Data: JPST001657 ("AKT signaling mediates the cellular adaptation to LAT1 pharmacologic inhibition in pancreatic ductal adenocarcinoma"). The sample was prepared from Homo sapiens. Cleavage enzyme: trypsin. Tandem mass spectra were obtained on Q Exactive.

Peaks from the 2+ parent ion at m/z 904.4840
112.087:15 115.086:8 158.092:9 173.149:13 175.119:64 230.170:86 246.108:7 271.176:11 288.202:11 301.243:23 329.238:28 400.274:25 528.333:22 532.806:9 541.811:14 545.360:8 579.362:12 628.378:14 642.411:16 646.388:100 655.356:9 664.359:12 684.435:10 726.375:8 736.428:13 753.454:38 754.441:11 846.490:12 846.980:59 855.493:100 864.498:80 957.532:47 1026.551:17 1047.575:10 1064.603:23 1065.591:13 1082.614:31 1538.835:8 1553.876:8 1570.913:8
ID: [TMT6plex]-VAQRS[Phospho]PVDSGTILR
Certainty: good
Other possibilities: [TMT6plex]-VAQRSPVDS[Phospho]GTILR (speculative)
PTMs: a TMT 6/10/11-plex tag on the N-terminus and phosphorylation on S5 | Elemental formula: C71[13C]4H132N22[15N]O26P | Precursor mass error: -1.2 ppm | Bond coverage: 8 of 13 | From protein: Centromere protein F (CENPF, P49454) | Position in protein: 3050-3063 | Order taken from the database: P6-D8, S9-I12
Annotated peaks, assuming the first:
- immonium R-17, 112.087
- y1-17, 158.092
- y1, 175.119
- tag ion, 230.170
- int(SGT), 246.108
- y2-17, 271.176
- y2, 288.202
- a1, 301.243
- b1, 329.238
- b2, 400.274
- b3, 528.333
- b8-98^2+, 532.806
- y6-18, 628.378
- y6, 646.388
- b11-98^2+, 655.356
- b4, 684.435
- b5-98, 753.454
- precursor-98^2+, 855.493
- y9, 957.532
- y10-98, 1026.551
- b8-98, 1064.603